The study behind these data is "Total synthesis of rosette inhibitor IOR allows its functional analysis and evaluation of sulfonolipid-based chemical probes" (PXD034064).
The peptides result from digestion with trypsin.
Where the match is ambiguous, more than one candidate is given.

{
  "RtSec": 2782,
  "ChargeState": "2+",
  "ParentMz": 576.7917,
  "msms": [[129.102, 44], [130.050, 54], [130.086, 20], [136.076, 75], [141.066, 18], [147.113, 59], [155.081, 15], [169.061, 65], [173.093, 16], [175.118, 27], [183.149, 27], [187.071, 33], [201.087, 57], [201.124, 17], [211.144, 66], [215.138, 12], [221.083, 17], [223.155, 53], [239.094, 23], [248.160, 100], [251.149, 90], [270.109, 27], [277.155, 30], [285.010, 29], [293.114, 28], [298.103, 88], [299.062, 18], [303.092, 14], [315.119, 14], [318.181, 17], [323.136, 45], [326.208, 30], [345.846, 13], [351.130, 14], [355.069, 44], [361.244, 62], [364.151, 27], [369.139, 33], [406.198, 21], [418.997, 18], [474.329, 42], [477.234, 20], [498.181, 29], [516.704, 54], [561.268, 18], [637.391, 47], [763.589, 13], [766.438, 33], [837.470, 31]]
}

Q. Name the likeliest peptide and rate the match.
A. EGEAEYIITK - very high

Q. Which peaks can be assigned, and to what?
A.
129.102	y1-H2O+
130.086	y1-NH3+
136.076	immonium Y
147.113	y1+
169.061	b2-H2O+
173.093	internal EA-CO
187.071	b2+
201.087	internal EA
215.138	internal IT
248.160	y2+
277.155	internal YI
293.114	internal EY
298.103	b3-H2O+
361.244	y3+
364.151	internal AEY
369.139	b4-H2O+
406.198	internal EYI
474.329	y4+
477.234	internal AEYI
498.181	b5-H2O+
637.391	y5+
766.438	y6+
837.470	y7+

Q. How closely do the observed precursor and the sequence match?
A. The error is -1.9 ppm, given a calculated m/z of 576.7928.

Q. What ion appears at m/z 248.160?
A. The m/z 248.160 peak is y2+, meaning the last 2 residues (TK), charge 1+.

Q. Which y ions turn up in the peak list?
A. y1, y2, y3, y4, y5, y6 and y7.